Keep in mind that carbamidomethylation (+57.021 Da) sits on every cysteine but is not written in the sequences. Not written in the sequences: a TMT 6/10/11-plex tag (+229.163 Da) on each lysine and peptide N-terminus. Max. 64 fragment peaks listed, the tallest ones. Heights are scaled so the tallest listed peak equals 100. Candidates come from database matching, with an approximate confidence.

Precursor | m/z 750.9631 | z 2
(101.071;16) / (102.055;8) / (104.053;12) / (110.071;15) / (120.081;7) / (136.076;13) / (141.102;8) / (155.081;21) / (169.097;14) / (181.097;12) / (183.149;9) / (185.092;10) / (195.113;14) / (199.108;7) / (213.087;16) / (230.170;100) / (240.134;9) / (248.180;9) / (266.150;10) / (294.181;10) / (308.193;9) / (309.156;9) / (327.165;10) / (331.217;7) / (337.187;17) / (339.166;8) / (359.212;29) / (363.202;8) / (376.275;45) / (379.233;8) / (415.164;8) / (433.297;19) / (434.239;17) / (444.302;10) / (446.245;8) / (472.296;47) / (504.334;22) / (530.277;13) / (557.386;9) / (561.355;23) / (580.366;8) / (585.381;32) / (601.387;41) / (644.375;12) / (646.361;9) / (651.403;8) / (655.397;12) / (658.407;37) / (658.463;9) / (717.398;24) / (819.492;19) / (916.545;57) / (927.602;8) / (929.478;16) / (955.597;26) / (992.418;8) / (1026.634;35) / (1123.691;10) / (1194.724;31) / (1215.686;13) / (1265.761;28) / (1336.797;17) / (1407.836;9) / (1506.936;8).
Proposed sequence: ELLPPAAGFK 99%
Formula: C66[13C]8H119N13[15N]2O17
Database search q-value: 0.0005
Protein's organism: Homo sapiens
Fragment ions:
(101.071;16) <unassigned> / (102.055;8) <imm. E> / (104.053;12) <unassigned> / (110.071;15) <unassigned> / (120.081;7) <imm. F> / (136.076;13) <unassigned> / (141.102;8) <unassigned> / (155.081;21) <unassigned> / (169.097;14) <unassigned> / (181.097;12) <unassigned> / (183.149;9) <unassigned> / (185.092;10) <unassigned> / (195.113;14) <unassigned> / (199.108;7) <unassigned> / (213.087;16) <unassigned> / (230.170;100) <cleaved tag> / (240.134;9) <internal PAA> / (248.180;9) <unassigned> / (266.150;10) <internal PPA> / (294.181;10) <unassigned> / (308.193;9) <unassigned> / (309.156;9) <unassigned> / (327.165;10) <unassigned> / (331.217;7) <a1> / (337.187;17) <internal PPAA> / (339.166;8) <unassigned> / (359.212;29) <b1> / (363.202;8) <unassigned> / (376.275;45) <y1> / (379.233;8) <internal LPPA> / (415.164;8) <unassigned> / (433.297;19) <unassigned> / (434.239;17) <unassigned> / (444.302;10) <a2> / (446.245;8) <unassigned> / (472.296;47) <b2> / (504.334;22) <unassigned> / (530.277;13) <unassigned> / (557.386;9) <a3> / (561.355;23) <unassigned> / (580.366;8) <y3> / (585.381;32) <b3> / (601.387;41) <unassigned> / (644.375;12) <unassigned> / (646.361;9) <unassigned> / (651.403;8) <y4> / (655.397;12) <unassigned> / (658.407;37) <unassigned> / (658.463;9) <unassigned> / (717.398;24) <unassigned> / (819.492;19) <y6> / (916.545;57) <y7> / (927.602;8) <unassigned> / (929.478;16) <unassigned> / (955.597;26) <unassigned> / (992.418;8) <unassigned> / (1026.634;35) <unassigned> / (1123.691;10) <unassigned> / (1194.724;31) <unassigned> / (1215.686;13) <unassigned> / (1265.761;28) <unassigned> / (1336.797;17) <unassigned> / (1407.836;9) <unassigned> / (1506.936;8) <unassigned>.

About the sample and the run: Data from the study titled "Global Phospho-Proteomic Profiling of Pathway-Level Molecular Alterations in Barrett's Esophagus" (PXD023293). Material from Homo sapiens was analysed. Sample details: material: esophageal biopsy; multiplexed: Barrett's esophagus, paired adjacent normal and non-Barrett's control biopsies. Cleavage enzyme: trypsin. Acquisition instrument: Q Exactive HF-X. Fragments with a clear isotope pattern were recalculated as singly charged ions.